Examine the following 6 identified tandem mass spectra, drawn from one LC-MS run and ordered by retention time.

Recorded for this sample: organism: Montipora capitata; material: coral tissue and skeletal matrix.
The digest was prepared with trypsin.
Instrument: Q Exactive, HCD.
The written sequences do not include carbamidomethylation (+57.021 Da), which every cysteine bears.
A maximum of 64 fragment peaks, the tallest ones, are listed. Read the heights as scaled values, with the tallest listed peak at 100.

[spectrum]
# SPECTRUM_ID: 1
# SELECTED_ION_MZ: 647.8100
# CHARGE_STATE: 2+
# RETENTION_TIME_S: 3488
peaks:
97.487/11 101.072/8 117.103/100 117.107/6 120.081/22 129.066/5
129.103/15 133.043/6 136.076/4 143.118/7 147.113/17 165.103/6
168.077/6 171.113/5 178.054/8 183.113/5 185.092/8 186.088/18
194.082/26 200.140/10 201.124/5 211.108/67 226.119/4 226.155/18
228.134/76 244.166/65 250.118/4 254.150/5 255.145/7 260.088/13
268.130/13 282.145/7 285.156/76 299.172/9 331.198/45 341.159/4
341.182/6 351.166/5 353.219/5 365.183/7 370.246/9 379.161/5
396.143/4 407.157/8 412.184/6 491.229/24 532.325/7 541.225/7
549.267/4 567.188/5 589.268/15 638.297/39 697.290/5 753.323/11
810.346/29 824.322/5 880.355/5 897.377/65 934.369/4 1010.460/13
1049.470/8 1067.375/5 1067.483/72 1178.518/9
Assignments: 228.134 [b2], 285.156 [b3], 1067.483 [y10], 211.108 [b2-NH3], 244.166 [y2], 897.377 [y8], 331.198 [y3], 638.297 [y5], 810.346 [y7], 491.229 [y4], 120.081 [imm. F], 186.088 [internal QG], 226.155 [y2-H2O], 147.113 [y1], 589.268 [y11-H2O++], 129.103 [y1-H2O], 268.130 [b3-NH3], 260.088 [internal SGD], 1010.460 [y9], 753.323 [y6], 200.140 [a2], 299.172 [internal QGL], 1178.518 [y11-NH3], 1049.470 [y10-H2O], 101.072 [imm. Q], 407.157 [internal SGDF], 185.092 [internal SP], 143.118 [internal GL-CO], 133.043 [imm. C(cam)], 171.113 [internal GL], 201.124 [internal LS], 183.113 [internal LS-H2O], 880.355 [y8-NH3]
Possible identities: {"VQGLSGDFCSPK": "99%"}
Formula: C55H87N15O19S; Monoisotopic mass: 1293.6023 Da; Error: +2.4 ppm; Bonds covered: 10 of 11; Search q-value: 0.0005

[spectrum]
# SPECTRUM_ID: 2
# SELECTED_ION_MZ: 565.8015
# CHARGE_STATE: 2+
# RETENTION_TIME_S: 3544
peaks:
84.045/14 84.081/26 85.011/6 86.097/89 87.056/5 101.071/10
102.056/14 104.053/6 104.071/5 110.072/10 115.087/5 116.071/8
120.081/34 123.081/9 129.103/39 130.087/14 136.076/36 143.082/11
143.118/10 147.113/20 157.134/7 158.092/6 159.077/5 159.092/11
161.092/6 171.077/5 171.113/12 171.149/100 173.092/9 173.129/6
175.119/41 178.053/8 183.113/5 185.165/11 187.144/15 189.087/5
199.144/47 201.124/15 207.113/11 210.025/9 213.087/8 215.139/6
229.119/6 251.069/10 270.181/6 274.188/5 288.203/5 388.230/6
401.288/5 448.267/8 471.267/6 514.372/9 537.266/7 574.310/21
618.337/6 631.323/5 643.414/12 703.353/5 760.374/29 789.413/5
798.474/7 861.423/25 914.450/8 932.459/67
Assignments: 171.149 [a2], 932.459 [y8], 199.144 [b2], 175.119 [y1], 760.374 [y6], 861.423 [y7], 574.310 [y4], 84.045 [imm. E-H2O], 102.056 [imm. E], 159.092 [imm. W], 914.450 [y8-H2O], 158.092 [y1-NH3], 270.181 [b3], 388.230 [y3], 703.353 [y5], 274.188 [y2], 87.056 [imm. N]
Possible identities: {"VVATGEWNVR": "99%"}
Formula: C50H79N15O15; Monoisotopic mass: 1129.5880 Da; Error: +0.4 ppm; Bonds covered: 8 of 9; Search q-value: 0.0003

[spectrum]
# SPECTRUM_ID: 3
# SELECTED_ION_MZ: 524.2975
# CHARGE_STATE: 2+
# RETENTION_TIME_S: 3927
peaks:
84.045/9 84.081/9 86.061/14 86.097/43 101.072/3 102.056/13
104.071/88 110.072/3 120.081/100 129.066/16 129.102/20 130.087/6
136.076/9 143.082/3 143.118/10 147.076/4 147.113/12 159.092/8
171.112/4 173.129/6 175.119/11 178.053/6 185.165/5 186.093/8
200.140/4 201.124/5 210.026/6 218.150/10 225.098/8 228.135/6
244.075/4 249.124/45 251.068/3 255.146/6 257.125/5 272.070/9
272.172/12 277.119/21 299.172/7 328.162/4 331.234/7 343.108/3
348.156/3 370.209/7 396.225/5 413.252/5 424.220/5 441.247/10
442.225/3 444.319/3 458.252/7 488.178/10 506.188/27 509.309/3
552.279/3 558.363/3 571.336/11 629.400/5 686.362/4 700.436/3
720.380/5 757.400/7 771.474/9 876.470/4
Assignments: 120.081 [imm. F], 249.124 [a2], 86.097 [imm. L/I], 277.119 [b2], 129.102 [y1-H2O], 102.056 [imm. E], 147.113 [y1], 218.150 [y2], 84.081 [imm. K-NH3], 771.474 [y8], 84.045 [imm. E-H2O], 370.209 [internal AANL], 331.234 [y3], 299.172 [internal ANL], 130.087 [y1-NH3], 257.125 [internal AAN], 201.124 [y2-NH3], 629.400 [y6], 328.162 [internal AAAN], 200.140 [y2-H2O], 700.436 [y7], 348.156 [b3], 558.363 [y5], 444.319 [y4]
Possible identities: {"FEAAANLIAK": "99%"}
Formula: C48H78N12O14; Monoisotopic mass: 1046.5760 Da; Error: +4.2 ppm; Bonds covered: 8 of 9; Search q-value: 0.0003

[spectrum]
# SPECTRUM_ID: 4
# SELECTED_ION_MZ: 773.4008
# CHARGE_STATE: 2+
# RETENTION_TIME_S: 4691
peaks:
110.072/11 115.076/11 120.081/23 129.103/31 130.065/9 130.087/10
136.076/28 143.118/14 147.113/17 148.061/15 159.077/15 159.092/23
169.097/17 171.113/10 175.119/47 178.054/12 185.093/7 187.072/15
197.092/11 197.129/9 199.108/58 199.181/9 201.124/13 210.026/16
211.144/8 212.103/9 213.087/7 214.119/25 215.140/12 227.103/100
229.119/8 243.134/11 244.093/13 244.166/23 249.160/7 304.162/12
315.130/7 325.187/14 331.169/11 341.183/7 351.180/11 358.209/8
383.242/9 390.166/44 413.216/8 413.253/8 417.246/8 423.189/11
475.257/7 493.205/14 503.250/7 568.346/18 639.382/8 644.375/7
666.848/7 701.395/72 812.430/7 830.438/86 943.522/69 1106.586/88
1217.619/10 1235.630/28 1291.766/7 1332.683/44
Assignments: 227.103 [internal PE], 1106.586 [y9], 830.438 [y7], 701.395 [y6], 943.522 [y8], 199.108 [internal PE-CO], 175.119 [y1], 390.166 [internal PEY], 1332.683 [y11], 1235.630 [y10], 136.076 [imm. Y], 214.119 [b2], 159.077 [internal EG-CO], 187.072 [internal EG], 215.140 [internal LE-CO], 304.162 [y2], 197.092 [b2-NH3], 423.189 [b4-NH3], 243.134 [internal LE], 1217.619 [y10-H2O], 212.103 [internal NP], 417.246 [y3], 503.250 [internal PEYL], 666.848 [y11++], 644.375 [y5], 812.430 [y7-H2O]
Possible identities: {"VNPEYLEGNILER": "99%"}
Formula: C68H108N18O23; Monoisotopic mass: 1544.7835 Da; Error: +2.3 ppm; Bonds covered: 10 of 12; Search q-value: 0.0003

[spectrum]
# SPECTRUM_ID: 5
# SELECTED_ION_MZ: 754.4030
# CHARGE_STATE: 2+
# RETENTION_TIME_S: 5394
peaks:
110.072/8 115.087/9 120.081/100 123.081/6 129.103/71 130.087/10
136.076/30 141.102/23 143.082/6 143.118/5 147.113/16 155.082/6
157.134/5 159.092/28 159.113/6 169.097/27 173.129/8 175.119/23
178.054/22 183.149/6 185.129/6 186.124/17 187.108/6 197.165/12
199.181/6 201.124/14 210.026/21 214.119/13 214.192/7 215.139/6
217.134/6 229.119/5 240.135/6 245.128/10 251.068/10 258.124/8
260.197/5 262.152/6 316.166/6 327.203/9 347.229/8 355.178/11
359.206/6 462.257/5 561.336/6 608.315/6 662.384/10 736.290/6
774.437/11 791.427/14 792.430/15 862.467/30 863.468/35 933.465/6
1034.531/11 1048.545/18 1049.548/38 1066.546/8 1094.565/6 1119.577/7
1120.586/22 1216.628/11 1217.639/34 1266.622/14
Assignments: 129.103 [y1-H2O], 136.076 [imm. Y], 147.113 [y1], 1266.622 [y11], 774.437 [y7], 130.087 [y1-NH3], 347.229 [y3], 1066.546 [y9], 214.192 [a2], 933.465 [b8], 260.197 [y2], 462.257 [y4]
Possible identities: {"KIAEYEAQIDSLK": "90%"}
Formula: C67H110N16O23; Monoisotopic mass: 1506.7930 Da; Error: -1.0 ppm; Bonds covered: 8 of 12; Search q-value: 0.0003

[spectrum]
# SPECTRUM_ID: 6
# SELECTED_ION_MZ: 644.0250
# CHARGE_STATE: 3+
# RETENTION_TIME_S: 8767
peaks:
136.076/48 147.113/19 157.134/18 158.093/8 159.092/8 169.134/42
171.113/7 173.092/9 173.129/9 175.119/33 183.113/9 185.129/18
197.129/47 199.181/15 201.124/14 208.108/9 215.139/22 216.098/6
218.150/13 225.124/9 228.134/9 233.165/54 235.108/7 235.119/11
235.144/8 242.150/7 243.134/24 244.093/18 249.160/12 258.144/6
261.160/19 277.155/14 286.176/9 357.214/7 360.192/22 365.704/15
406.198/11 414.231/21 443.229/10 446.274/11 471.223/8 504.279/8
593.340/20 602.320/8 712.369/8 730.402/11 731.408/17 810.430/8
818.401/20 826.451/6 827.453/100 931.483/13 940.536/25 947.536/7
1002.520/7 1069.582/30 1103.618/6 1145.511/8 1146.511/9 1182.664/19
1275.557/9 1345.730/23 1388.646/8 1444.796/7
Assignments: 827.453 [y7], 233.165 [a2], 136.076 [imm. Y], 197.129 [internal PV], 169.134 [internal PV-CO], 175.119 [y1], 1069.582 [y9], 940.536 [y8], 243.134 [internal LE], 1345.730 [y11], 215.139 [internal LE-CO], 360.192 [internal PVY], 414.231 [y7++], 593.340 [y5], 261.160 [b2], 1182.664 [y10], 185.129 [internal AL], 157.134 [internal AL-CO], 365.704 [y6++], 277.155 [internal YL], 249.160 [internal YL-CO], 730.402 [y6], 406.198 [internal YLE], 446.274 [y4], 235.119 [internal PH], 225.124 [internal LE-H2O], 810.430 [y7-NH3], 158.093 [y1-NH3], 602.320 [internal PVYLE], 1444.796 [y12], 242.150 [internal LQ], 235.108 [internal FS], 1103.618 [b9], 826.451 [y14-H2O++]
Possible identities: {"FLQPVYLELPHFSALR": "99%"}
Formula: C94H140N22O22; Monoisotopic mass: 1929.0513 Da; Error: +1.0 ppm; Bonds covered: 11 of 15; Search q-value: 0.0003